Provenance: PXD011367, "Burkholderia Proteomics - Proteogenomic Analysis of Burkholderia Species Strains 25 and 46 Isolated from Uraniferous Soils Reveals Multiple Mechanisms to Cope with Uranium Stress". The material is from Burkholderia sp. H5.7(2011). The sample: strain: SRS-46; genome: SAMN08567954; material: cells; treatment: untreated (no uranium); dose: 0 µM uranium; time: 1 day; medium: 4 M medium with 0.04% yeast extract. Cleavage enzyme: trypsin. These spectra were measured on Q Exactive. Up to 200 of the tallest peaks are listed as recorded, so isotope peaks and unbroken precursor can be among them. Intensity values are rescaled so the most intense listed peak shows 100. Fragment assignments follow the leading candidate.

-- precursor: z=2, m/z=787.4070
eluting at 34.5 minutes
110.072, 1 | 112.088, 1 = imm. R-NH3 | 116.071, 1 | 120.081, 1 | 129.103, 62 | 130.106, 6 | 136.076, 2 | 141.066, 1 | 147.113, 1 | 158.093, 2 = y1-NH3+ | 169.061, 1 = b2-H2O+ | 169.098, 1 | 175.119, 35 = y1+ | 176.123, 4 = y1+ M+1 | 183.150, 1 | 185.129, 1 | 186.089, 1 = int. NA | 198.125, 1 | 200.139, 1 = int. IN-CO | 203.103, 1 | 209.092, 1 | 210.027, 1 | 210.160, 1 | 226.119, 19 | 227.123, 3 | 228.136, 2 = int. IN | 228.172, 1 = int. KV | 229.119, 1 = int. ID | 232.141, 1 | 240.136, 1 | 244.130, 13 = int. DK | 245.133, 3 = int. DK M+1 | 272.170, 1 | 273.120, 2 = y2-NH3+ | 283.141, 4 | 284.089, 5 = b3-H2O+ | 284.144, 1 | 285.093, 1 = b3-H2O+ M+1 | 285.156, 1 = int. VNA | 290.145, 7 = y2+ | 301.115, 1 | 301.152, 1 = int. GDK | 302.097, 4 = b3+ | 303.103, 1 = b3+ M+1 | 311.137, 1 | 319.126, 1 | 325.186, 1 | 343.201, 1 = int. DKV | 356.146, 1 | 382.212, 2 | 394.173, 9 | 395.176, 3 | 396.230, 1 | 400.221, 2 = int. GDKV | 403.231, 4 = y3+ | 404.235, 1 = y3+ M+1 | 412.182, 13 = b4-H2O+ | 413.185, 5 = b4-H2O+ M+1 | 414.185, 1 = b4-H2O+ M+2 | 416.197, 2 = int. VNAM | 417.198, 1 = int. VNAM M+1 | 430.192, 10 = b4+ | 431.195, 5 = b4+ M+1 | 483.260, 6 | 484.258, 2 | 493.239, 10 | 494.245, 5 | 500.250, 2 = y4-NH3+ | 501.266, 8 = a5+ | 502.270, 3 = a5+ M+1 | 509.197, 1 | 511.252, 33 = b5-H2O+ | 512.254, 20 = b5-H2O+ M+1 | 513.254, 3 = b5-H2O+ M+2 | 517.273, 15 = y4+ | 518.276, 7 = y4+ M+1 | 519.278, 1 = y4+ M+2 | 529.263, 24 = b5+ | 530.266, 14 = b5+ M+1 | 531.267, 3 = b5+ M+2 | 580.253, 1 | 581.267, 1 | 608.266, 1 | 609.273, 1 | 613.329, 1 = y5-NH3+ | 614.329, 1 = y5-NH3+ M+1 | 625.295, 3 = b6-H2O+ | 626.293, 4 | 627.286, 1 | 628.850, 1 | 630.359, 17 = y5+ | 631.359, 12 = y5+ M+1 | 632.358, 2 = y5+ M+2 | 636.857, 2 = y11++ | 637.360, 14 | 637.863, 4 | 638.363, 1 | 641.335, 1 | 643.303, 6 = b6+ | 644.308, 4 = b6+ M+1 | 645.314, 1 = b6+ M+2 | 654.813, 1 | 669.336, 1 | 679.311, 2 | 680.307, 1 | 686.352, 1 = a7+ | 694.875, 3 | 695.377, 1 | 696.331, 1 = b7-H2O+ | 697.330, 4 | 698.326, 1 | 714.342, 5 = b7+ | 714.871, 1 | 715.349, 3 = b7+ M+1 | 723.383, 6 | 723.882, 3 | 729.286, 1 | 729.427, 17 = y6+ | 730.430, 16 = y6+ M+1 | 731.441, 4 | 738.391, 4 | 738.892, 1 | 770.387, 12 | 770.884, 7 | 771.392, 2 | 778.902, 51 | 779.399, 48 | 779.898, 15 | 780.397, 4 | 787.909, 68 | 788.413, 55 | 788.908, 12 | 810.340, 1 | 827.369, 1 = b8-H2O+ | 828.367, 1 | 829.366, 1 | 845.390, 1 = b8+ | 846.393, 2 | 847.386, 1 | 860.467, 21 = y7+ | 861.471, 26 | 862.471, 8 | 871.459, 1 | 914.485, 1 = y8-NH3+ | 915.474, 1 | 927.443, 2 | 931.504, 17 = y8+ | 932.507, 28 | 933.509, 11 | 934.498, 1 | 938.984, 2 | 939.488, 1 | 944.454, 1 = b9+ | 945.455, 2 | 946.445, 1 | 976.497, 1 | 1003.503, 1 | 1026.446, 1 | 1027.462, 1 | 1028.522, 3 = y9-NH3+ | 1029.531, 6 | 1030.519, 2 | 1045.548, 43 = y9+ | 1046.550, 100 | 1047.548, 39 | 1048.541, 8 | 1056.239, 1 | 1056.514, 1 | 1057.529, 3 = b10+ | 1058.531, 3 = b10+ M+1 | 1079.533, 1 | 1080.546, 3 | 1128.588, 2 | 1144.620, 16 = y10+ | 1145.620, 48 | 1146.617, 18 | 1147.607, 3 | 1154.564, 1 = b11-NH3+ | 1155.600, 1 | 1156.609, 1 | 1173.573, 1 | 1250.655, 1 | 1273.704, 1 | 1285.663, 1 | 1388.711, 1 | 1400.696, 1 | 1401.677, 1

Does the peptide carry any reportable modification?
None to report.

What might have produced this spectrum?
EGDKVNAMVINIDR, probability 99%

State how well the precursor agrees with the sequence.
+4.1 ppm, based on a calculated m/z of 787.4038.

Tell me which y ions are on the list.
y1, y2, y3, y4, y5, y6, y7, y8, y9, y10 and y11.